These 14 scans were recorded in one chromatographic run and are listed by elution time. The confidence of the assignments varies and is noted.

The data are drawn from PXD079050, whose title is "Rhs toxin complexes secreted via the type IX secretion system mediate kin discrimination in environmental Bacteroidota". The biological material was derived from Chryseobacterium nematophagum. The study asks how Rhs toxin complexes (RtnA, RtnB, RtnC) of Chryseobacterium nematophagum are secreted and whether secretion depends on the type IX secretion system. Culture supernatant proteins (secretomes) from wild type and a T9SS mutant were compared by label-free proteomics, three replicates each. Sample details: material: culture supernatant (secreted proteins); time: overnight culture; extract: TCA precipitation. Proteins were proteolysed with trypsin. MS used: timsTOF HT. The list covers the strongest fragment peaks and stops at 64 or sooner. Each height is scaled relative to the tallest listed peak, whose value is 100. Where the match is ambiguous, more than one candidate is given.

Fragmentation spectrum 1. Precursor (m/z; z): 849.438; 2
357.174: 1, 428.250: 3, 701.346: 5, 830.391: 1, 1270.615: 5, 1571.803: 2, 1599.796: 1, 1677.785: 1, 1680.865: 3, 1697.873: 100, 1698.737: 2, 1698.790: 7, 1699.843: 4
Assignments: 428.250 = b4; 701.346 = y6; 830.391 = y7; 1270.615 = y11
Peptide call: VKAEPETLEPAQEEK
Match confidence: tentative, 60%
Competing matches: another sequence or form (tentative, 40%)

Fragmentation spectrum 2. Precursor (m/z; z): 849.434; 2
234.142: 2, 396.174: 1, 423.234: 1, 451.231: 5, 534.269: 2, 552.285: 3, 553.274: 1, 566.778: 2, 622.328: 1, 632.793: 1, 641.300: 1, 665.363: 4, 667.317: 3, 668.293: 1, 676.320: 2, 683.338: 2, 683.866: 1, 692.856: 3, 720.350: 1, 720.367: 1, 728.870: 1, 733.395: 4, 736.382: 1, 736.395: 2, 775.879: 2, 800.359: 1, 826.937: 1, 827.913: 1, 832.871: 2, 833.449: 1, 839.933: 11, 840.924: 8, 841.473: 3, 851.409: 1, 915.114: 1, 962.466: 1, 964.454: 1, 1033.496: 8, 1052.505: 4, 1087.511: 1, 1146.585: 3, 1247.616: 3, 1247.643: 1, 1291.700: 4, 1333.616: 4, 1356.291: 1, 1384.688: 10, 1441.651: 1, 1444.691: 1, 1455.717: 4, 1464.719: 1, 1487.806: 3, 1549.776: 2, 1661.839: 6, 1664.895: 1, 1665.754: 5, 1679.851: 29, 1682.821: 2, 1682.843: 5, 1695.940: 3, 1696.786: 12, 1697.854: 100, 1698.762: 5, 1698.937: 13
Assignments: 234.142 = y2; 423.234 = a4; 451.231 = b4; 534.269 = b5-H2O; 552.285 = b5; 566.778 = b11-NH3 2+; 665.363 = b6; 667.317 = b13-H2O 2+; 676.320 = b13 2+; 692.856 = y13 2+; 733.395 = y7; 736.395 = b7; 840.924 = prec-NH3 2+; 962.466 = y9; 1033.496 = y10; 1052.505 = b10; 1146.585 = y11; 1247.643 = y12; 1333.616 = b13-H2O; 1384.688 = y13; 1455.717 = y14; 1464.719 = b14; 1697.854 = prec
Peptide call: ELAHTIANN(deam)SPMAISK
Match confidence: tentative, 60%
Competing matches: ELAHTIAN(deam)NSPMAISK (tentative, 40%)

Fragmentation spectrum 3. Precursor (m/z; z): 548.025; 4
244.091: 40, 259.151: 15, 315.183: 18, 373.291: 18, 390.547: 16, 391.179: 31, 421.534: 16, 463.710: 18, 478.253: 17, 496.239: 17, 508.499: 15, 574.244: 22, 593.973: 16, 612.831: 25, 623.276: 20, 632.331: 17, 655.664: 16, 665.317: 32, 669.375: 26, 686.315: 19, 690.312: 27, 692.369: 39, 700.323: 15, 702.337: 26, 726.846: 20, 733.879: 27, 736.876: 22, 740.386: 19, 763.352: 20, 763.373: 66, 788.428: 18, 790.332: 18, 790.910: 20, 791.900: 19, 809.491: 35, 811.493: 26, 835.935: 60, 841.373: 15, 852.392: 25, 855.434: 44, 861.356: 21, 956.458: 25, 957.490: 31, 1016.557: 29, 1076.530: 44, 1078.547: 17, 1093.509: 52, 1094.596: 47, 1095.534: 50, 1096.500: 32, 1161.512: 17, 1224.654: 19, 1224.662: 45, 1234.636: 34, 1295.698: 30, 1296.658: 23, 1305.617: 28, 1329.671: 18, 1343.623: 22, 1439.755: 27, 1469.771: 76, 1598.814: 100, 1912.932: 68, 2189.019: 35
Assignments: 612.831 = y11 2+; 790.332 = b7-NH3; 790.910 = y15-H2O 2+; 809.491 = y7; 1224.662 = y11; 1295.698 = y12; 1469.771 = y14; 1598.814 = y15; 1912.932 = y18
Peptide call: YLDQAESSAGKDN(deam)GEIHLLK
Match confidence: doubtful, 30%
Competing matches: another sequence or form (leaning, 70%)

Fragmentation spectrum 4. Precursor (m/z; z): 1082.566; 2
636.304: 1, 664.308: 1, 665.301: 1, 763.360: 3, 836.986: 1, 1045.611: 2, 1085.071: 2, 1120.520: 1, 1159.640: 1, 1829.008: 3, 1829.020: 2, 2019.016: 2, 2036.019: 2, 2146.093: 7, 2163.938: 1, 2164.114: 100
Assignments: 763.360 = b8; 1120.520 = b11; 1159.640 = y10; 1829.008 = y17; 2164.114 = prec
Peptide call: GYDSAGIVLEN(deam)GNKKLEVEK
Match confidence: tentative, 55%
Competing matches: another sequence or form (tentative, 45%)

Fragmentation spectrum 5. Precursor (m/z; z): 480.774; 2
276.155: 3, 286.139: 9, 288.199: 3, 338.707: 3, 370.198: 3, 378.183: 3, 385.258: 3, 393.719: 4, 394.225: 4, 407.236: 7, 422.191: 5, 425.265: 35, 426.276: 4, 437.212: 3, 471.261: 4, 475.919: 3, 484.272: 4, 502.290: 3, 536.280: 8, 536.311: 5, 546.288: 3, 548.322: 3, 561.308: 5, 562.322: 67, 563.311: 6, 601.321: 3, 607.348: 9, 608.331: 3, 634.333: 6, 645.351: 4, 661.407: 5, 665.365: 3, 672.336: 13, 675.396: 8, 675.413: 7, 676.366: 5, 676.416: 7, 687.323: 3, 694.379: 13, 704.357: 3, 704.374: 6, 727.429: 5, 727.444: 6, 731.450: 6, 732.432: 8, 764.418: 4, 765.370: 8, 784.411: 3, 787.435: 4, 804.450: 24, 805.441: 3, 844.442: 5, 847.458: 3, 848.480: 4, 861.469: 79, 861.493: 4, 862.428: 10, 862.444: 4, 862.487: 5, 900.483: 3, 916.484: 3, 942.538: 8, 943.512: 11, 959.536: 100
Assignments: 286.139 = b3; 288.199 = y2; 393.719 = b7 2+; 425.265 = y3; 437.212 = int. GEIH; 536.280 = b5; 562.322 = y4; 675.413 = y5; 787.435 = y6-NH3; 804.450 = y6; 844.442 = y7-NH3; 861.469 = y7
Peptide call: VGEIHHIR
Match confidence: confident, 99%
Theoretical neutral mass: 959.5301 Da | Intensity explained: 41% | Bond coverage: 7 of 7

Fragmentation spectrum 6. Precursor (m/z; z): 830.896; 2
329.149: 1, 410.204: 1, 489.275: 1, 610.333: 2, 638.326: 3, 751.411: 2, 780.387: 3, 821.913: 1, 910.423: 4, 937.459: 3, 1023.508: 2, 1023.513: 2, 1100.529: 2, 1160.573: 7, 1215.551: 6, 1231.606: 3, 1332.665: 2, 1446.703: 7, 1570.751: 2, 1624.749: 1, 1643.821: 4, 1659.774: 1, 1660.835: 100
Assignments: 329.149 = b4-H2O; 937.459 = y8; 1100.529 = y9; 1215.551 = y10
Peptide call: GTTSVDYN(deam)DYNAVIK
Match confidence: doubtful, 30%
Competing matches: GTTSVDYNDYN(deam)AVIK (doubtful, 25%); another sequence or form (tentative, 45%)

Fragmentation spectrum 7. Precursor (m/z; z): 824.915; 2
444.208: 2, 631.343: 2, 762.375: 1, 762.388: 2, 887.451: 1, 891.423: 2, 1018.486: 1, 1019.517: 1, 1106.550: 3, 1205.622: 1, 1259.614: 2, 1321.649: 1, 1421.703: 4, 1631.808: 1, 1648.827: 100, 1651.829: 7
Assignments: 444.208 = b5; 631.343 = y6; 762.375 = y7; 887.451 = b9; 891.423 = y8; 1018.486 = b10; 1019.517 = y9; 1106.550 = y10; 1205.622 = y11; 1421.703 = y13; 1648.827 = prec
Peptide call: AGVTDVSKEMGGIQEK
Match confidence: fairly confident, 90%
Theoretical neutral mass: 1647.8138 Da | Intensity explained: 90% | Bond coverage: 7 of 15

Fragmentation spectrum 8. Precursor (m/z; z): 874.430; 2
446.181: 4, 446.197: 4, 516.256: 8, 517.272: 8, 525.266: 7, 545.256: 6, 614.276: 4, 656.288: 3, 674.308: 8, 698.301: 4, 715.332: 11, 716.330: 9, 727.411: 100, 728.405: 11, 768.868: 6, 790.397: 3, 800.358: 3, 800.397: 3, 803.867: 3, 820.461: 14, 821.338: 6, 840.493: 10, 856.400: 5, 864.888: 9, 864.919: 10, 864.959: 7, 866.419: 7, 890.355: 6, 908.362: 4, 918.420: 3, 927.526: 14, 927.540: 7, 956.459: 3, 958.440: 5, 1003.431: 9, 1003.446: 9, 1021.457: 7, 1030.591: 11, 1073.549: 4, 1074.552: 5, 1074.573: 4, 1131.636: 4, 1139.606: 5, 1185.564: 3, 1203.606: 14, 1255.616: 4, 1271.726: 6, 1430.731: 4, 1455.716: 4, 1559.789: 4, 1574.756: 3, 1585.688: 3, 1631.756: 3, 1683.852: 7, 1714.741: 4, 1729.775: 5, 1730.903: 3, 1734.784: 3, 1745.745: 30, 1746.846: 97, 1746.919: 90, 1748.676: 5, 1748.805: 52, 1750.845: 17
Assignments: 446.181 = b4; 517.272 = y4; 545.256 = b5; 656.288 = b6-H2O; 674.308 = b6; 727.411 = y6; 821.338 = b7; 840.493 = y7; 890.355 = b8-H2O; 908.362 = b8; 927.526 = y8; 1003.446 = b9-H2O; 1021.457 = b9; 1074.552 = y9; 1139.606 = y10-CH4SO; 1203.606 = y10; 1430.731 = y12; 1559.789 = y13
Peptide call: TSQ(deam)QVEM(ox)SIPINDLR
Match confidence: fairly confident, 90%
Competing matches: TSQQ(deam)VEM(ox)SIPINDLR (doubtful, 10%)
Theoretical neutral mass: 1746.8458 Da | Intensity explained: 29% | Bond coverage: 9 of 14

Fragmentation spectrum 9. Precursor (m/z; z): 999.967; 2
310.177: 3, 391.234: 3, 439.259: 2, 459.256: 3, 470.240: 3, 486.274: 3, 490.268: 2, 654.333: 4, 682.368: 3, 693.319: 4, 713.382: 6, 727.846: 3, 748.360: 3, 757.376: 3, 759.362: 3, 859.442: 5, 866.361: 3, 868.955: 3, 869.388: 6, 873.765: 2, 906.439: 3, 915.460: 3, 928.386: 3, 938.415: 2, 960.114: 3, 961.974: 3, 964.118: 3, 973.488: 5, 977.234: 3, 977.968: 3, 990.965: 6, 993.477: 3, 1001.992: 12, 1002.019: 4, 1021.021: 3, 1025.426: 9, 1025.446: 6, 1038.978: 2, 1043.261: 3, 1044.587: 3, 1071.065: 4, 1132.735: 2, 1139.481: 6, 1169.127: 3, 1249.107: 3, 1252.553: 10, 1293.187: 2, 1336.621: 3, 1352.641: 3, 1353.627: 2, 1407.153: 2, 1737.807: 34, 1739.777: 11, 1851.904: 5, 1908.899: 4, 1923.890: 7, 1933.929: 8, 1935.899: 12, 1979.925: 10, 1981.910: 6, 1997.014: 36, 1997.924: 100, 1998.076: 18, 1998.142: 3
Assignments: 490.268 = y4; 859.442 = b8; 869.388 = y15 2+; 928.386 = y7; 973.488 = b9; 990.965 = prec-NH3 2+; 1025.426 = y8; 1139.481 = y9; 1252.553 = y10; 1737.807 = y15; 1997.924 = prec
Peptide call: M(ox)LPGMTVINPC(cam)DYNQTK via the M+1 peak
Match confidence: leaning, 80%
Competing matches: another sequence or form (doubtful, 20%)

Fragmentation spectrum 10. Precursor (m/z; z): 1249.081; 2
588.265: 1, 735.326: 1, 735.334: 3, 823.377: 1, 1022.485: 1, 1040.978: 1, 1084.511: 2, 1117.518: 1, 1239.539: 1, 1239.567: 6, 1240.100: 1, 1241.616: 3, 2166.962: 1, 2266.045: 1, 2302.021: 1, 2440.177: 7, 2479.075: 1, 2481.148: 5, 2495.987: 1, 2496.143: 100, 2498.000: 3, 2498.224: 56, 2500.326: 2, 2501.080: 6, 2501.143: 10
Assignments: 588.265 = b6; 735.334 = b7; 823.377 = y7; 1022.485 = y9; 1117.518 = b11; 1239.567 = prec-H2O 2+; 2166.962 = y20; 2266.045 = y21; 2496.143 = prec
Peptide call: TEVSGNFPEGVEVEAQDGEFDIK via the M+1 peak
Match confidence: fairly confident, 90%
Theoretical neutral mass: 2495.1340 Da | Intensity explained: 53% | Bond coverage: 7 of 22

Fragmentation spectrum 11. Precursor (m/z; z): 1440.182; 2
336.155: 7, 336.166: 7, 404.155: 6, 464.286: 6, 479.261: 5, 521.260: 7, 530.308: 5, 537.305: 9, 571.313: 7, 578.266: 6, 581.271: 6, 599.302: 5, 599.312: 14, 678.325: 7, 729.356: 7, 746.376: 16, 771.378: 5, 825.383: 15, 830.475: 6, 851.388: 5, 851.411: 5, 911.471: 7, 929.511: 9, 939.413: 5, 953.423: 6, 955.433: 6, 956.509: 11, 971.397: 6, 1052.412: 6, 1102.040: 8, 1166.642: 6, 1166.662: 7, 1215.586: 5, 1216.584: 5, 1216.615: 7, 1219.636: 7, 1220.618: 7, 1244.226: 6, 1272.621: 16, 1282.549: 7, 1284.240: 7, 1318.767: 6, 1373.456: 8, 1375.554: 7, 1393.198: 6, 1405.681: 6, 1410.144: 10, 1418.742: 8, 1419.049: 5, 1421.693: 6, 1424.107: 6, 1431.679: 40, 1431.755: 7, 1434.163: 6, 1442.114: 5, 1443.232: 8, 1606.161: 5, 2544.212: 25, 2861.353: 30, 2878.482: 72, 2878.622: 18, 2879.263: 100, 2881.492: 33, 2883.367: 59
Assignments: 336.155 = y3; 599.312 = b6; 729.356 = b7-NH3; 746.376 = b7; 825.383 = y7; 953.423 = y9; 956.509 = b9; 1166.662 = b11; 1215.586 = b23 2+; 1272.621 = b24 2+; 1282.549 = y12; 1431.679 = prec-NH3 2+; 2544.212 = b24
Peptide call: AGKNEVFPIPLDAMNQSNGAFVQ(deam)NPGY
Match confidence: tentative, 50%
Competing matches: AGKNEVFPIPLDAMNQSN(deam)GAFVQNPGY (doubtful, 20%); AGKNEVFPIPLDAMNQ(deam)SNGAFVQNPGY (doubtful, 5%); another sequence or form (doubtful, 25%)

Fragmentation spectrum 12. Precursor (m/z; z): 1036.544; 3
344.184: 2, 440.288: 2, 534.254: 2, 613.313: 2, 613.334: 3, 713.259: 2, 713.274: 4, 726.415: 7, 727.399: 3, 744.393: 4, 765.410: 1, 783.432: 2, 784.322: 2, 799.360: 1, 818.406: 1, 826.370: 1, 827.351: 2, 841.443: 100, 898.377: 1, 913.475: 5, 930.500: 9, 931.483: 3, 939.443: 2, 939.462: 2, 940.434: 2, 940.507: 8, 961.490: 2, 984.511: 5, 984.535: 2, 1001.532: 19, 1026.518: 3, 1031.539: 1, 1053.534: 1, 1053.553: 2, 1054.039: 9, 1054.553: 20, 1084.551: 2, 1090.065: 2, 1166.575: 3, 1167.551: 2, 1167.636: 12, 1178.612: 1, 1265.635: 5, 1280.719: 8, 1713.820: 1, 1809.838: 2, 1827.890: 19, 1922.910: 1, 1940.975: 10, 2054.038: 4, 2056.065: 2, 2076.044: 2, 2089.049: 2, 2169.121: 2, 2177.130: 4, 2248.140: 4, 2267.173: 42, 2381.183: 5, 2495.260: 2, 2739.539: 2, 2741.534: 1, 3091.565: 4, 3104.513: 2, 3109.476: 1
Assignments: 344.184 = int. LTE; 440.288 = int. ILNV; 534.254 = y4; 613.334 = b6; 726.415 = b7; 744.393 = y6; 783.432 = b8; 841.443 = y7; 913.475 = b9-NH3; 930.500 = b9; 940.507 = y8; 984.511 = b10-NH3; 1001.532 = b10; 1054.039 = y19 2+; 1054.553 = y9; 1167.636 = y10; 1280.719 = y11; 1827.890 = b18; 1940.975 = b19; 2054.038 = b20; 2089.049 = y19-H2O; 2267.173 = b22; 2495.260 = y23
Peptide call: AIINSNLGFAPSNN(deam)GENIILNVPPLTEER
Match confidence: leaning, 65%
Competing matches: AIINSNLGFAPSN(deam)NGENIILNVPPLTEER (doubtful, 10%); AIINSNLGFAPSNNGEN(deam)IILNVPPLTEER (doubtful, 10%); another sequence or form (doubtful, 15%)

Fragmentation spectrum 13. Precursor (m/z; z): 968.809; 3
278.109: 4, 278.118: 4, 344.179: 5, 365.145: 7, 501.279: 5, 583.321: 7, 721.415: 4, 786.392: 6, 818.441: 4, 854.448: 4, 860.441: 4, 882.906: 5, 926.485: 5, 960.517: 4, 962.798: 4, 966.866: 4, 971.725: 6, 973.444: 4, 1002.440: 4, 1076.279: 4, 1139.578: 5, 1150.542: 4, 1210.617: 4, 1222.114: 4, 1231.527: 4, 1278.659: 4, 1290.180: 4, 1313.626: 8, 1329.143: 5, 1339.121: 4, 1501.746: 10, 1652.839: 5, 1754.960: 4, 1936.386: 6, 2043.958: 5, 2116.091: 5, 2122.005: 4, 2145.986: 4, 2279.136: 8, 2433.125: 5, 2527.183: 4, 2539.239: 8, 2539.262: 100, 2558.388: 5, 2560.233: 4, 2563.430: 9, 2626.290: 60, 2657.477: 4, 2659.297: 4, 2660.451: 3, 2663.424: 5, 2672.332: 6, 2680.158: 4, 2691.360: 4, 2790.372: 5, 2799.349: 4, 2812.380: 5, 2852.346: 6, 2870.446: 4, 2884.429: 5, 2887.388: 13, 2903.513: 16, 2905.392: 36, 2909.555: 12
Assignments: no assignments
Peptide call: no peptide assigned

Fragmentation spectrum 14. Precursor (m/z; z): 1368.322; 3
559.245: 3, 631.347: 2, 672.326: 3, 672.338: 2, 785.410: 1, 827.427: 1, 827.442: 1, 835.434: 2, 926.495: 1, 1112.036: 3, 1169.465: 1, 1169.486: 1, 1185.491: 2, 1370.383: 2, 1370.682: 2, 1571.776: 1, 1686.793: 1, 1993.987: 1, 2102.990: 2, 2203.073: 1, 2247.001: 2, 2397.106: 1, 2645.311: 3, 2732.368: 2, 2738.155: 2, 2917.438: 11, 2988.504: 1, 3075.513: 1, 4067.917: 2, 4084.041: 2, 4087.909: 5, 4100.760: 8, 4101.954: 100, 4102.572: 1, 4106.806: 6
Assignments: 1185.491 = b11; 1571.776 = y14; 1686.793 = y15; 2397.106 = b23-H2O; 2645.311 = y24; 2732.368 = y25
Peptide call: VYTMDMNATSAPSSPLFSVTNSIDPYSNLYGFNVVNGK via the M+2 peak
Match confidence: doubtful, 30%
Competing matches: VYTMDMNATSAPSSPLFSVTNSIDPYSNLYGFNVVN(deam)GK via the M+1 peak (doubtful, 15%); VYTMDMNATSAPSSPLFSVTN(deam)SIDPYSNLYGFNVVNGK via the M+1 peak (doubtful, 10%); another sequence or form (tentative, 45%)